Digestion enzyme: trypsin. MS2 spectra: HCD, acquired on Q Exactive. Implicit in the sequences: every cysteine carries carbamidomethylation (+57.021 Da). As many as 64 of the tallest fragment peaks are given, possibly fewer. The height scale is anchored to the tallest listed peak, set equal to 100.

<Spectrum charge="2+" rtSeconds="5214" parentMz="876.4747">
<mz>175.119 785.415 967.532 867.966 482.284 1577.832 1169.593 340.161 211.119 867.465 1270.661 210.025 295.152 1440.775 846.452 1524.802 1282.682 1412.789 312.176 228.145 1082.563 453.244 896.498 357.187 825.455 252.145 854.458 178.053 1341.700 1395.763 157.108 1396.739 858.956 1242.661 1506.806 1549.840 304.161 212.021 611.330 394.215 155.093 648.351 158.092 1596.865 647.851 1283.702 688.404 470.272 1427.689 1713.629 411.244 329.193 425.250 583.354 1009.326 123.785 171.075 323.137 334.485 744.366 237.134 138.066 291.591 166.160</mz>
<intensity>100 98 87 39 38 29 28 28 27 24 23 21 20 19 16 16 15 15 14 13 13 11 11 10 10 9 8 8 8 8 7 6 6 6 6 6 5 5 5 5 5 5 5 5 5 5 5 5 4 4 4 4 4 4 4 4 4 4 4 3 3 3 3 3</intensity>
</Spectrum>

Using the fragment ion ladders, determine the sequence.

At charge 2+, a precursor m/z of 876.4747 gives a neutral mass of 1750.935 Da.

We read the y series from the C-terminus, starting from water plus a proton (19.018):
y1 175.119: +156.101 = R
y2 312.176: +137.057 = H
y3 411.244: +99.068 = V
y4 482.284: +71.040 = A
y5 611.330: +129.046 = E
y7 825.455: +214.125 = a gap (could be L/I + T, in either order)
y8 896.498: +71.043 = A
y9 967.532: +71.034 = A
y10 1082.563: +115.031 = D
y11 1169.593: +87.030 = S
y12 1282.682: +113.089 = L/I
y13 1395.763: +113.081 = L/I
y14 1524.802: +129.039 = E
Last y ion to MH+: 227.14 = a gap (could be A + R, or L/I + N, or Q + V, in either order)

b series, N-terminal residue first, counted from a proton (1.007):
b2 228.145: +227.138 = a gap (could be A + R, or L/I + N, or Q + V, in either order)
b3 357.187: +129.042 = E
b4 470.272: +113.085 = L/I
b5 583.354: +113.082 = L/I
b7 785.415: +202.061 = a gap (could be A + M, or D + S, in either order)
b 1270.661: +485.246 = an unassigned stretch
b 1341.700: +71.039 = A
b 1440.775: +99.075 = V
b 1577.832: +137.057 = H
(MH+ - H2O) less the final b ion: 156.10 = R

The steps fix <227.138>ELLSDAA<214.125>EAVHR, where a mass stands for residues that they leave open. L stands for leucine or isoleucine, which have the same mass.

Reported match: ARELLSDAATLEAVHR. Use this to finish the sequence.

227.138: AR, 227.138 by calculation
214.125: TL, 214.132 by calculation
Peptide mass: 1750.933 Da (calculated).

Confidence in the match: very high, 99%
Explained peaks:
m/z 157.108: y1-H2O+
m/z 158.092: y1-NH3+
m/z 175.119: y1+
m/z 211.119: b2-NH3+
m/z 228.145: b2+
m/z 237.134: int. VH
m/z 295.152: y2-NH3+
m/z 312.176: y2+
m/z 329.193: a3+
m/z 340.161: b3-NH3+
m/z 357.187: b3+
m/z 394.215: y3-NH3+
m/z 411.244: y3+
m/z 453.244: b4-NH3+
m/z 470.272: b4+
m/z 482.284: y4+
m/z 583.354: b5+
m/z 611.330: y5+
m/z 785.415: b7+
m/z 825.455: y7+
m/z 867.465: precursor-H2O++
m/z 867.966: precursor-NH3++
m/z 896.498: y8+
m/z 967.532: y9+
m/z 1082.563: y10+
m/z 1169.593: y11+
m/z 1242.661: a12+
m/z 1270.661: b12+
m/z 1282.682: y12+
m/z 1341.700: b13+
m/z 1395.763: y13+
m/z 1440.775: b14+
m/z 1506.806: y14-H2O+
m/z 1524.802: y14+
m/z 1549.840: a15+
m/z 1577.832: b15+